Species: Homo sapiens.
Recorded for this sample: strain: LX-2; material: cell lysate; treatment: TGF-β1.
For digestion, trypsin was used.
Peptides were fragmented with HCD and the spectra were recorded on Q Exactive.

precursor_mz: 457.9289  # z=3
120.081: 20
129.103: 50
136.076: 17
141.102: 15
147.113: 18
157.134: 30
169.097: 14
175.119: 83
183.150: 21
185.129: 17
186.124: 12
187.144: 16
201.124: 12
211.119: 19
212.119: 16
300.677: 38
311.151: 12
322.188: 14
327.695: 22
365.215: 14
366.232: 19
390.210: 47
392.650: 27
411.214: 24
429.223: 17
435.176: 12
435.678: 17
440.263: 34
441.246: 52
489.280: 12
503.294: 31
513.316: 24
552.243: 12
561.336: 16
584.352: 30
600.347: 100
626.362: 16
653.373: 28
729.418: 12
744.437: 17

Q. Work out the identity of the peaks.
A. 600.347 (y5); 175.119 (y1); 390.210 (y3); 300.677 (y5^2); 503.294 (y4); 584.352 (b6); 653.373 (b7-H2O); 513.316 (b5)

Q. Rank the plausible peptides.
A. {"GRLSVASTPISQR": "very strong"}

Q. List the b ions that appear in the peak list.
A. b5 and b6.

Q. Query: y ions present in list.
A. y1, y3, y4 and y5.